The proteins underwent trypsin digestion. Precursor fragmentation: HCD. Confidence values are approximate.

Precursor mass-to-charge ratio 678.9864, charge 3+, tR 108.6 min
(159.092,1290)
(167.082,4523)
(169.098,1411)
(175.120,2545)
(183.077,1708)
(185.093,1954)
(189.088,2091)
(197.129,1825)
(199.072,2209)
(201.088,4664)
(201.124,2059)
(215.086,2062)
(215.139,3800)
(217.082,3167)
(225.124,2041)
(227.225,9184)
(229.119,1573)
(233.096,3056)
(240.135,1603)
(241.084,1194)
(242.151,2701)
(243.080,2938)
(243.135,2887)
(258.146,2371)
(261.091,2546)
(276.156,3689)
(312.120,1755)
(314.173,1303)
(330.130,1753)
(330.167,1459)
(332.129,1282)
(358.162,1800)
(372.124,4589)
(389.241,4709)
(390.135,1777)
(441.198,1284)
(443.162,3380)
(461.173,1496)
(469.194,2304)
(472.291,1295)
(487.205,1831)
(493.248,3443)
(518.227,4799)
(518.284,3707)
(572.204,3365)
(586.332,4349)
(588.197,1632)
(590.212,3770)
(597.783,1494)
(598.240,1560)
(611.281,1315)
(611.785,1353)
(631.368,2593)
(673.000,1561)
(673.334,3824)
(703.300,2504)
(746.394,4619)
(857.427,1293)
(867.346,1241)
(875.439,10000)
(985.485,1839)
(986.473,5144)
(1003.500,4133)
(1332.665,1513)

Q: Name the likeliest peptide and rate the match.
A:
1. EMEAQ[Deamidated]ISELQEDLELEK - 99%

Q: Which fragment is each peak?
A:
183.077,internal EA-H2O
189.088,internal SE-CO
199.072,internal SE-H2O
201.088,internal EA
201.124,internal IS
215.139,internal Q[Deamidated]I-CO
217.082,internal SE
229.119,internal DL
233.096,a(2)+
242.151,internal LQ
243.080,b(2)-H2O+
243.135,internal Q[Deamidated]I
258.146,y(2)-H2O+
261.091,b(2)+
276.156,y(2)+
312.120,internal EAQ[Deamidated]-H2O
314.173,internal AQ[Deamidated]I
330.130,internal EAQ[Deamidated]
330.167,internal Q[Deamidated]IS
332.129,internal MEA
358.162,internal EDL
372.124,b(3)-H2O+
389.241,y(3)+
390.135,b(3)+
443.162,b(4)-H2O+
461.173,b(4)+
487.205,internal EDLE
493.248,y(8)-H2O++
518.284,y(4)+
572.204,b(5)-H2O+
590.212,b(5)+
631.368,y(5)+
703.300,b(6)+
746.394,y(6)+
857.427,y(7)-H2O+
875.439,y(7)+
985.485,y(8)-H2O+
986.473,y(8)-NH3+
1003.500,y(8)+
1332.665,y(11)+

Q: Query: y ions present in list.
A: y2, y3, y4, y5, y6, y7, y8 and y11.